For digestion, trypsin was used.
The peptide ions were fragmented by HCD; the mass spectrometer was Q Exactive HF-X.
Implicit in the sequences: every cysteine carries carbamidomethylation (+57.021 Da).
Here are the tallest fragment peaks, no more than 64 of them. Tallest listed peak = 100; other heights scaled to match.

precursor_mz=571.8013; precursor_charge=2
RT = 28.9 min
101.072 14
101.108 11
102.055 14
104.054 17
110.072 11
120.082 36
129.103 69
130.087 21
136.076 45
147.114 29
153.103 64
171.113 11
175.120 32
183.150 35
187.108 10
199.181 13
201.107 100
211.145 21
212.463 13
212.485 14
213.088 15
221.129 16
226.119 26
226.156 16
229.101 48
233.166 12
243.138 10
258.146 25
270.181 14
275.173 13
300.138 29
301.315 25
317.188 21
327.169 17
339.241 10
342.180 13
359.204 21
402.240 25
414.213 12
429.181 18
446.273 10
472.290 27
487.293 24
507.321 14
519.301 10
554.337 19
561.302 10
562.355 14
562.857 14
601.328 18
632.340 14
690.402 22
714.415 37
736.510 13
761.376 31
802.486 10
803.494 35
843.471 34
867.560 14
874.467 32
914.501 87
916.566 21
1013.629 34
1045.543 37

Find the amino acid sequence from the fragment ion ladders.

Precursor at m/z 571.8013 and 2+, hence neutral mass 1141.588 Da.

From a start of water plus a proton (19.018), the y ions read from the C-terminal end:
y1 175.120: +156.102 = R
y3 359.204: +184.084 = a gap that may be P + S (this step gives no order)
y4 472.290: +113.086 = L/I
y5 601.328: +129.038 = E
y6 714.415: +113.087 = L/I
y7 843.471: +129.056 = E
y8 914.501: +71.030 = A
y9 1045.543: +131.042 = M
Whole peptide (MH+) minus the last y ion: 97.05 = P

Starting from a proton (1.007), the b series reads from the N-terminus:
b2 229.101: +228.094 = a gap that may be D + L/I, or E + V, or M + P, or N + N (this step gives no order)
b3 300.138: +71.037 = A
b4 429.181: +129.043 = E

So far the sequence reads PMAELEL{184.084}R, with masses in place of the unread parts. I and L are not distinguished.

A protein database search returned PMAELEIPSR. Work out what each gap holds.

184.084 = PS (calculated 184.085)
The peptide's calculated mass is 1141.580 Da.

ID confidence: near certain, 99%
Peak identities: [(201.107, "a2"), (914.501, "y8"), (229.101, "b2"), (714.415, "y6"), (1045.543, "y9"), (843.471, "y7"), (175.120, "y1"), (300.138, "b3"), (472.290, "y4"), (359.204, "y3"), (601.328, "y5"), (429.181, "b4"), (104.054, "immonium M"), (102.055, "immonium E"), (342.180, "y3-NH3")]